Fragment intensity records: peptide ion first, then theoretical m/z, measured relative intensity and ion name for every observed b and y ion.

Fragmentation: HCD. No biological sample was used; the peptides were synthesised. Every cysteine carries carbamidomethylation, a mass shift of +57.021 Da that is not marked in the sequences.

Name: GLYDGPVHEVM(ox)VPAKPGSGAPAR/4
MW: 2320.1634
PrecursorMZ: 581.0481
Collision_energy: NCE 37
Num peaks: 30
171.1128 12 b2
172.1080 1 y3²⁺
175.1190 7 y1
334.1761 2 b3
336.8577 1 y11³⁺
343.2088 5 y3
356.6905 18 y8²⁺
414.2459 1 y4
420.7379 5 y9²⁺
449.2031 3 b4
471.2674 5 y5
504.7829 11 y11²⁺
540.6156 4 y16³⁺
554.3171 2 y12²⁺
558.2994 7 y6
615.3209 17 y7
624.9965 8 y19³⁺
627.8348 2 y13²⁺
663.3388 4 y20³⁺
677.3690 4 y14²⁺
702.3457 2 b7
712.3737 100 y8
717.6932 3 y21³⁺
741.8903 4 y15²⁺
810.4197 6 y16²⁺
840.4686 4 y9
859.9540 1 y17²⁺
911.5057 4 y10
1008.5585 17 y11
1107.6270 1 y12

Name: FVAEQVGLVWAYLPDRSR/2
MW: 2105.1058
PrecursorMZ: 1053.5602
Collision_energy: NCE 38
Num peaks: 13
175.1190 57 y1
247.1441 94 b2
262.1510 47 y2
318.1812 47 b3
418.2521 100 y3
447.2238 30 b4
575.2824 30 b5
630.3318 23 y5
731.3723 13 b7
830.4519 19 y14²⁺
930.4918 16 y16²⁺
1163.5956 14 y9
1432.7695 25 y12

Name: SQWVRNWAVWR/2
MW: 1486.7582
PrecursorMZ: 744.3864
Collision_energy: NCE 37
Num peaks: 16
175.1190 100 y1
216.0979 88 b2
361.1983 22 y2
402.1772 25 b3
460.2667 12 y3
501.2456 4 b4
531.3038 17 y4
636.8411 7 y9²⁺
657.3467 9 b5
717.3831 14 y5
771.3896 13 b6
831.4260 38 y6
957.4689 9 b7
1028.5061 37 b8
1127.5745 35 b9
1313.6538 12 b10

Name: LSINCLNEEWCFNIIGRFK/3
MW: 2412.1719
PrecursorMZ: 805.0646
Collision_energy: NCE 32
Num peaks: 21
147.1128 12 y1
201.1234 13 b2
294.1812 11 y2
314.2074 12 b3
507.3038 100 y4
588.2810 10 b5
620.3879 96 y5
670.8502 16 y10²⁺
733.4719 24 y6
735.3715 14 y11²⁺
799.8928 19 y12²⁺
847.5148 40 y7
856.9143 43 y13²⁺
913.4564 42 y14²⁺
993.4717 36 y15²⁺
994.5833 39 y8
1050.4932 16 y16²⁺
1154.6139 54 y9
1340.6932 37 y10
1469.7358 23 y11
1712.8213 14 y13

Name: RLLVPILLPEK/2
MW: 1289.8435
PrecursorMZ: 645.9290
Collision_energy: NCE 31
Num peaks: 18
147.1128 16 y1
276.1554 5 y2
290.2025 4 b5²⁺
346.7445 2 b6²⁺
373.2082 100 y3
383.2765 1 b3
403.2866 6 b7²⁺
459.8286 2 b8²⁺
482.3449 7 b4
486.2922 11 y4
599.3763 2 y5
692.4818 18 b6
805.5658 39 b7
809.5131 6 y7
918.6499 97 b8
1021.6656 1 y9
1134.7496 2 y10
1144.7452 9 b10

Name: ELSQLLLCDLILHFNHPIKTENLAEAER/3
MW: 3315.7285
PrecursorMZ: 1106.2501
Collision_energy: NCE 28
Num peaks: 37
175.1190 27 y1
243.1339 28 b2
330.1660 8 b3
375.1987 15 y3
458.2245 29 b4
504.2412 3 y4
571.3086 42 b5
575.2784 9 y5
580.7990 7 y10²⁺
684.3926 23 b6
685.8674 25 y12²⁺
754.3968 9 y13²⁺
797.4767 7 b7
802.4053 14 y7
811.4183 7 y14²⁺
884.9525 16 y15²⁺
931.4479 6 y8
953.4819 52 y16²⁺
1010.0240 50 y17²⁺
1032.4956 22 y9
1066.5660 23 y18²⁺
1072.5343 5 b9
1123.1080 29 y19²⁺
1160.5906 16 y10
1180.6215 37 y20²⁺
1258.1725 3 b21²⁺
1260.6368 96 y21²⁺
1273.6747 4 y11
1317.1788 100 y22²⁺
1370.7274 51 y12
1371.7360 33 b23²⁺
1373.7209 84 y23²⁺
1494.2922 4 y25²⁺
1507.7864 12 y13
1537.8082 9 y26²⁺
1621.8292 7 y14
1768.8977 7 y15

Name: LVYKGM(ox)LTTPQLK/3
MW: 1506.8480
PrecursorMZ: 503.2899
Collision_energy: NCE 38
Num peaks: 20
147.1128 26 y1
213.1598 22 b2
243.1577 2 y4²⁺
260.1969 27 y2
354.6911 2 b6²⁺
388.2554 6 y3
485.3082 100 y4
504.3181 1 b4
561.3395 2 b5
566.8234 24 y10²⁺
586.3559 25 y5
648.3550 17 y11²⁺
687.4036 19 y6
697.8892 2 y12²⁺
708.3749 5 b6
800.4876 13 y7
821.4590 1 b7
947.5230 3 y8
1004.5445 22 y9
1132.6394 3 y10

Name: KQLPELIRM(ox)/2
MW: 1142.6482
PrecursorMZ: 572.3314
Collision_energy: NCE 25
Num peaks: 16
166.0532 2 y1
257.1608 9 b2
322.1544 5 y2
370.2449 43 b3
387.7126 9 y6²⁺
435.2384 4 y3
444.2546 5 y7²⁺
489.8084 5 b8²⁺
508.2839 9 y8²⁺
548.3225 5 y4
596.3402 3 b5
677.3651 3 y5
774.4178 100 y6
822.5084 2 b7
887.5019 46 y7
1015.5605 31 y8

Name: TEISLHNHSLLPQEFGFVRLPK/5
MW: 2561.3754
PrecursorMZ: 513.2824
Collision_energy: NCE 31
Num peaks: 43
147.1128 6 y1
231.0975 43 b2
244.1656 22 y2
306.7132 3 y5²⁺
311.4910 1 b8³⁺
321.8640 1 y8³⁺
340.5017 6 b9³⁺
344.1816 6 b3
357.2496 4 y3
378.1964 6 b10³⁺
380.2474 5 y6²⁺
408.7581 23 y7²⁺
415.8911 2 b11³⁺
431.2137 2 b4
439.9153 83 y11³⁺
466.7329 21 b8²⁺
482.2924 42 y8²⁺
510.2489 100 b9²⁺
513.3508 19 y4
544.2977 8 b5
546.8137 44 y9²⁺
566.7909 62 b10²⁺
610.8430 21 y10²⁺
612.4191 17 y5
623.3329 47 b11²⁺
628.0160 1 y16³⁺
659.3693 91 y11²⁺
671.8593 4 b12²⁺
681.3566 3 b6
715.9114 3 y12²⁺
735.8886 3 b13²⁺
740.4077 5 y19³⁺
759.4875 7 y6
795.3995 2 b7
800.4099 2 b14²⁺
816.5090 32 y7
963.5775 13 y8
1019.4905 3 b9
1092.6200 12 y9
1132.5746 4 b10
1220.6786 2 y10
1245.6586 6 b11
1317.7313 1 y11

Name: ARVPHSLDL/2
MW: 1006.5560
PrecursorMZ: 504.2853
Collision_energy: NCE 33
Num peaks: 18
132.1019 5 y1
228.1455 9 b2
247.1288 22 y2
281.1664 65 b5²⁺
324.6824 97 b6²⁺
327.2139 13 b3
360.2129 2 y3
381.2245 14 b7²⁺
424.2667 8 b4
438.7379 100 b8²⁺
447.2449 1 y4
561.3256 42 b5
584.3038 4 y5
648.3576 16 b6
681.3566 4 y6
761.4417 5 b7
780.4250 2 y7
876.4686 8 b8

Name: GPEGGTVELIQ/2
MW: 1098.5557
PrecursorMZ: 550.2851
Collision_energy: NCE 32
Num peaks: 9
147.0764 100 y1
260.1605 23 y2
284.1241 5 b3
341.1456 4 b4
499.2147 2 b6
598.2831 2 b7
727.3257 13 b8
840.4098 12 b9
953.4938 4 b10